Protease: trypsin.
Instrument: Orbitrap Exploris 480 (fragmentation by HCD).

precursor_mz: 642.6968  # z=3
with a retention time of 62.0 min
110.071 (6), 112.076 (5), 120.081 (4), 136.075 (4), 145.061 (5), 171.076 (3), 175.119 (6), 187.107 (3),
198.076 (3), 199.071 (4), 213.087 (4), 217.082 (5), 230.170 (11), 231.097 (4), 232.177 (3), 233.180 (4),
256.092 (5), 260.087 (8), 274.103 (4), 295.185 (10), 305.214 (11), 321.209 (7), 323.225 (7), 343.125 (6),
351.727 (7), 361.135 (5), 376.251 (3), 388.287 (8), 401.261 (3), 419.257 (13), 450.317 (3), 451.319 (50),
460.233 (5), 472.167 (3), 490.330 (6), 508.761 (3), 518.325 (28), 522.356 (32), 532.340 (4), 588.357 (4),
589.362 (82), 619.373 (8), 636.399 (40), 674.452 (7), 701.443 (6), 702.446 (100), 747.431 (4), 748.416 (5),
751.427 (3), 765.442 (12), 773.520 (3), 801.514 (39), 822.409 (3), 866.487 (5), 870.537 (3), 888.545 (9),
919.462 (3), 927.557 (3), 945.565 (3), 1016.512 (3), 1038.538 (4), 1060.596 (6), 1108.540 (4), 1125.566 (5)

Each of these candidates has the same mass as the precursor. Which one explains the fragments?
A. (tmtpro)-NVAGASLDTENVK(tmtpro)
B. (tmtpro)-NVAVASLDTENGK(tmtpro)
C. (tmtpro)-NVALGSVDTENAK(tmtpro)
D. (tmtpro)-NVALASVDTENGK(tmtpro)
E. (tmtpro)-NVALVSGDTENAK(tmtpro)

Option: E; peptide: (tmtpro)-NVALVSGDTENAK(tmtpro). Matched b and y ions per candidate: 4 for A, 5 for B, 11 for C, 6 for D and 15 for E.

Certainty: very high, 99%
Assignments: y1 451.319 | y2 522.356 | y3 636.399 | y4 765.442 | y5 866.487 | y7 1038.538 | y8 1125.566 | b1 419.257 | b2 518.325 | b3 589.362 | b4 702.446 | b5 801.514 | b6 888.545 | b7 945.565 | b8 1060.596 | y3-NH3 619.373 | y4-H2O 747.431 | y4-NH3 748.416 | y8-NH3 1108.540 | b6-H2O 870.537 | b7-H2O 927.557 | a2 490.330 | a4 674.452 | a5 773.520 | internal SG 145.061 | internal VS 187.107 | internal DT-H2O 199.071 | internal TE-H2O 213.087 | internal DT 217.082 | internal TE 231.097 | internal GDT-H2O 256.092 | internal SGD 260.087 | internal GDT 274.103 | internal SGDT 361.135 | whole tag 305.214